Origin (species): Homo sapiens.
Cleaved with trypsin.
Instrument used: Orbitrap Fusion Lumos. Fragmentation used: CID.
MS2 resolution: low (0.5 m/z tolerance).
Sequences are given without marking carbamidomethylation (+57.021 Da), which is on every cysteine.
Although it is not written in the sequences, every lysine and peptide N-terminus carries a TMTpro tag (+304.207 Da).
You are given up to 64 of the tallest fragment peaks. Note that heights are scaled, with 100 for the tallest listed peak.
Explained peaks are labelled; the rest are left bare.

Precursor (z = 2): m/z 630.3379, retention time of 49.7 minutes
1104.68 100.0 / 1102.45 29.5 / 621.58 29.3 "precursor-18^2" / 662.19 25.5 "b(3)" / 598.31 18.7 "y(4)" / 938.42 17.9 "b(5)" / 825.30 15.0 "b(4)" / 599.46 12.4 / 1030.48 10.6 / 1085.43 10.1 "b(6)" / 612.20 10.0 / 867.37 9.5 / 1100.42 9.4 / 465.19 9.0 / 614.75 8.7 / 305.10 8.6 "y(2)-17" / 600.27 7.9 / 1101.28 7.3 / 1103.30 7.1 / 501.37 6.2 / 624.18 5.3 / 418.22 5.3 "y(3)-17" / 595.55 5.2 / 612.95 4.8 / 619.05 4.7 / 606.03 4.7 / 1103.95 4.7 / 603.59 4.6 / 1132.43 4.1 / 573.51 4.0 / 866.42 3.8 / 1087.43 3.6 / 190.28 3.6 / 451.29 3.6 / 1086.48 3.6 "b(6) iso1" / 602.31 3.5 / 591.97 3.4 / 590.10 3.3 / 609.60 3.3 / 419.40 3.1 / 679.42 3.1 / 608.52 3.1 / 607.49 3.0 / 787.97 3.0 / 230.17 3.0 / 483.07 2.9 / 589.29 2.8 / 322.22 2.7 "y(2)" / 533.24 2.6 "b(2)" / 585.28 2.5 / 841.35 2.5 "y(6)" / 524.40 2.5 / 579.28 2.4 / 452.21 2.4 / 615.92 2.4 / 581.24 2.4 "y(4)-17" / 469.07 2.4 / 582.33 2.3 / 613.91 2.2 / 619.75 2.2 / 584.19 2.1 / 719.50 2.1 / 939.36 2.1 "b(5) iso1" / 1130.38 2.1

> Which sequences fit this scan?
NNEYIFR
P(correct): 0.95
Runners-up: none found

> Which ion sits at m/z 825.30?
At m/z 825.30: b(4), corresponding to the first 4 residues (NNEY), charge 1+.

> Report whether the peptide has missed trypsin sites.
Zero missed sites.